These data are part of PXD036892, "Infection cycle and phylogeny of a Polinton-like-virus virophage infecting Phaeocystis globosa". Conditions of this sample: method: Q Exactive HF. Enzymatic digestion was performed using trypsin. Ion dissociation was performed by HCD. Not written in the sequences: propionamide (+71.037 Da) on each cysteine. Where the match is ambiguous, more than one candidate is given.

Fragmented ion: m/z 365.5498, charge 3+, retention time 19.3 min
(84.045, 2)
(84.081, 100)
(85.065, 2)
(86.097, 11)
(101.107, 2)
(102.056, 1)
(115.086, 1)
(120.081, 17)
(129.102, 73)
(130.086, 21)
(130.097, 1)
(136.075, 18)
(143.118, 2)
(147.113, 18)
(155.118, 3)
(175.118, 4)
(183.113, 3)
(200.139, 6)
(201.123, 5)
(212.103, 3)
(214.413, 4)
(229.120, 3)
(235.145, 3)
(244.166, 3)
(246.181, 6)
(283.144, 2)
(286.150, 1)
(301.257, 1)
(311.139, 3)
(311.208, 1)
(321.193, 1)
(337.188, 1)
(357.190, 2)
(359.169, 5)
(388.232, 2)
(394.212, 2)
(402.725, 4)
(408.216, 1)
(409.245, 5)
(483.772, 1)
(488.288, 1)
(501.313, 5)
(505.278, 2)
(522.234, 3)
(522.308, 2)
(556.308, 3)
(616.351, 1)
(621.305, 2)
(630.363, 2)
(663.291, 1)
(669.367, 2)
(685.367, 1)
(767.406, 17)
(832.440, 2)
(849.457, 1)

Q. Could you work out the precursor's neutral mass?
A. Using (m/z − 1.00728) × 3, the mass is 1093.628 Da.

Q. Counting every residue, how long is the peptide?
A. The peptide is 9 residues long.

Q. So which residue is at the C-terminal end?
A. That is lysine (K).

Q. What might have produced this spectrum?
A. KAKPNFYVK
P(correct): 0.99
Not ruled out: nothing close

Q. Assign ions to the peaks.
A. 147.113 is y1 | 246.181 is y2 | 409.245 is y3 | 556.308 is y4 | 767.406 is y6 | 483.772 is y8 2+ | 200.139 is b2 | 849.457 is b7 | 129.102 is y1-H2O | 130.086 is y1-NH3 | 183.113 is b2-NH3 | 311.208 is b3-NH3 | 522.308 is b5-NH3 | 669.367 is b6-NH3 | 832.440 is b7-NH3 | 101.107 is a1 | 359.169 is internal PNF | 522.234 is internal PNFY | 621.305 is internal PNFYV | 84.081 is Imm-K-NH3 | 120.081 is Imm-F | 136.075 is Imm-Y

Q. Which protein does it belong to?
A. Multifunctional fusion protein (rbcS, G9FID9, Phaeocystis antarctica), residues 73 to 81.

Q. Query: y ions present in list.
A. y1, y2, y3, y4, y6 and y8.

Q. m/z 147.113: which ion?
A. m/z 147.113 is labelled y1, which refers to the last residue (K), charge 1+.